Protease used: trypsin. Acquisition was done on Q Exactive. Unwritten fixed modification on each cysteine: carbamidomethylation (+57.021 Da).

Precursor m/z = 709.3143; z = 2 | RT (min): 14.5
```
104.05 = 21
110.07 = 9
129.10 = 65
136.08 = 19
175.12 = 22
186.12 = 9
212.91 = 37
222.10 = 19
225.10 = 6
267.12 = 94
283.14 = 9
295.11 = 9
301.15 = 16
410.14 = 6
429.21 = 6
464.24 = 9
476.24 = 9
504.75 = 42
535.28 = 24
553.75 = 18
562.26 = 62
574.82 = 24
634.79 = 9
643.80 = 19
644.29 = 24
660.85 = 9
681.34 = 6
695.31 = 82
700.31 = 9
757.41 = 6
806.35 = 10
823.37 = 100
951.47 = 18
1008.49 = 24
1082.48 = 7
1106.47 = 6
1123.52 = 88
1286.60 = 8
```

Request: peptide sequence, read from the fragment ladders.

The 2+ precursor ion, m/z 709.3143, has neutral mass 1416.614 Da.

Series: y; read from: C-terminus; start: water plus a proton (19.018):
y1 175.12: +156.10 = R
y 464.24: +289.12 = a gap, not read here
y 535.28: +71.04 = A
y 695.31: +160.03 = C(+57.02)
y 823.37: +128.06 = Q
y 951.47: +128.10 = K
y 1008.49: +57.02 = G
y 1123.52: +115.03 = maybe D
y 1286.60: +163.08 = Y
Subtracting the last y ion from MH+: 131.02 = M

b series, reading in from the N-terminus, initial value a proton (1.007):
b2 295.11: +294.10 = a gap that may be F + M(+15.99), or M + Y (this step gives no order)
b3 410.14: +115.03 = maybe D

What the steps support is MY(115.03 Da)GKQCA(289.12 Da)R; they leave the rest open.

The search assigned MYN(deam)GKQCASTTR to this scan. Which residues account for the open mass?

- N(deam): calculated 115.027, observed 115.03
- STT: calculated 289.127, observed 289.12
The whole peptide comes to 1416.613 Da, against 1416.614 measured.

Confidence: very high, 99%
Assignments:
175.12	y1
464.24	y4
535.28	y5
695.31	y6
823.37	y7
951.47	y8
476.24	y8(2+)
1008.49	y9
504.75	y9(2+)
1123.52	y10
562.26	y10(2+)
1286.60	y11
643.80	y11(2+)
295.11	b2
410.14	b3
806.35	y7-17
553.75	y10-17(2+)
634.79	y11-18(2+)
267.12	a2
700.31	p-18(2+)
186.12	internal GK
301.15	internal N(deam)GK
429.21	internal N(deam)GKQ
104.05	immonium M
136.08	immonium Y
644.29	y11(2+) 13C